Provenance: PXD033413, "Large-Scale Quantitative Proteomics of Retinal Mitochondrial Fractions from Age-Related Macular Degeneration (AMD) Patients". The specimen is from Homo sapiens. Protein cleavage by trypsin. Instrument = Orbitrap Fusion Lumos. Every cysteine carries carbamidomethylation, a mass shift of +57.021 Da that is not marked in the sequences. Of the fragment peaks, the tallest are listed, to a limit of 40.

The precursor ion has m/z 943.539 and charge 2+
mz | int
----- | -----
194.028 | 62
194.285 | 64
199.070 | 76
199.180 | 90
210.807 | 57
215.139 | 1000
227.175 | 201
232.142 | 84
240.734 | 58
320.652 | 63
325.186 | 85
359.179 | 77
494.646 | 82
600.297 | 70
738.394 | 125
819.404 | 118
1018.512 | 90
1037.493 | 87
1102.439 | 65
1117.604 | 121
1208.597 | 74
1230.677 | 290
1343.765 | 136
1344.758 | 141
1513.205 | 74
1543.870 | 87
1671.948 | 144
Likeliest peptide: ILVQLSPHDNLILSQPV - 90%
Modifications: none; Matched intensity: 63%; Cleavages seen: 6 of 16; Protein: C-myc promoter-binding protein (DENND4A, Q7Z401); Measured neutral mass: 1885.063 Da; Specificity: one end was not made by the enzyme
Annotated peaks:
- y2, 215.139
- b2, 227.175
- b10, 1117.604
- b11, 1230.677
- b12, 1343.765
- b14, 1543.870
- b15, 1671.948
- y3-H2O, 325.186
- a2, 199.180
- b12 isotope, 1344.758